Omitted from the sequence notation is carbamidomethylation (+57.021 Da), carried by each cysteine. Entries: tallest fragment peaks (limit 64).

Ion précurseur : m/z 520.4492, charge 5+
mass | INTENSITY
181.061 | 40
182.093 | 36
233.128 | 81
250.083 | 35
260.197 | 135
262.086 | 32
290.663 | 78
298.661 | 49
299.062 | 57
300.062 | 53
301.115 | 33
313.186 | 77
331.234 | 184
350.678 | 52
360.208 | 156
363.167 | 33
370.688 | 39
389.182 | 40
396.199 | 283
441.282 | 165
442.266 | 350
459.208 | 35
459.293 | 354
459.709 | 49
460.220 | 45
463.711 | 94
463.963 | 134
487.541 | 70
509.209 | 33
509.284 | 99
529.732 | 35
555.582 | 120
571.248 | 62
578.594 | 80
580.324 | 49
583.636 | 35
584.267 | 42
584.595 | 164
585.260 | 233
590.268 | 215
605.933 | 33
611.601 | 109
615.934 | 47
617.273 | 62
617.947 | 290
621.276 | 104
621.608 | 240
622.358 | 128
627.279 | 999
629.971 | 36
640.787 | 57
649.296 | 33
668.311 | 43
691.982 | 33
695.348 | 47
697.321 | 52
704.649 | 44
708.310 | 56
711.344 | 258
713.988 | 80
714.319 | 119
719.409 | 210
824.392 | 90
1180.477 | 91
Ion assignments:
260.197  y2
331.234  y3
459.293  y4
622.358  y5
719.409  y6
360.208  y6++
629.971  y16+++
668.311  y17+++
697.321  y18+++
396.199  b3
509.284  b4
298.661  b5++
711.344  b6
1180.477  b10
555.582  b14+++
584.595  b15+++
627.279  b16+++
713.988  b18+++
441.282  y4-H2O
442.266  y4-NH3
313.186  internal QAL
363.167  internal YQA
389.182  internal QPY
460.220  internal PYQA
714.319  b18+++ isotope
Best hit: [Gln->pyro-Glu]-QQRLSDGCHDRRGDSQPYQALK (near certain, 99%)
Protein match: WW domain-containing adapter protein with coiled-coil (WAC, Q9BTA9) | Organism: Homo sapiens | Neutral mass: 2597.210 Da

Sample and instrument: Sample species: Homo sapiens. Sample conditions: strain: U2OS; treatment: hydroxyurea; time: 2 h; extract: His10-SUMO-2 conjugate purification (denaturing). Digestion: trypsin. The experiment used HCD for fragmentation.